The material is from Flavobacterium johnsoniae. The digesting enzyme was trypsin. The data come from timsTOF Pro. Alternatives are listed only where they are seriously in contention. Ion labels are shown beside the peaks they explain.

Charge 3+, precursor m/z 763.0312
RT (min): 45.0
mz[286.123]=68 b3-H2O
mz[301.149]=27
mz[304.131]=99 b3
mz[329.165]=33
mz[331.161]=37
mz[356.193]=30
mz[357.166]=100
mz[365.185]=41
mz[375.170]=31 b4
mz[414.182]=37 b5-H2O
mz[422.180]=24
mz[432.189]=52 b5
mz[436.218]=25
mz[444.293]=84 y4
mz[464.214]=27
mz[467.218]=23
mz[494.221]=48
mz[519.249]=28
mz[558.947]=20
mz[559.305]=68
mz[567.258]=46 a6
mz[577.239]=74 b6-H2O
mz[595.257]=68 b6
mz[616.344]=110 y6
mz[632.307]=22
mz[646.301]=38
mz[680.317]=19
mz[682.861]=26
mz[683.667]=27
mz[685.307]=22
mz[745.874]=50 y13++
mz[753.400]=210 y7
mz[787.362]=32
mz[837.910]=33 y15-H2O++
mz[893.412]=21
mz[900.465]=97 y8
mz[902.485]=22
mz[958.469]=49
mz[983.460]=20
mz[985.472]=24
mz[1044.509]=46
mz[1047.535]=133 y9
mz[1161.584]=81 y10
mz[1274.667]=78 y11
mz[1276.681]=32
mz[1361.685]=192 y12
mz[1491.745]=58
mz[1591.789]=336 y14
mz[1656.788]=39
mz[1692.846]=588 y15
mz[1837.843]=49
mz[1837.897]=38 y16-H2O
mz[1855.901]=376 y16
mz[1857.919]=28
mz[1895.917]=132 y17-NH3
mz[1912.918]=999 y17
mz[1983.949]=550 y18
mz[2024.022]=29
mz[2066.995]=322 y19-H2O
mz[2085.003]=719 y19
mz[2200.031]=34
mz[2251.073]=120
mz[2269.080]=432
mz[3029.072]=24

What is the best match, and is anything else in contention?
  AMTAGYTTESLNFFHGDLGVR 99%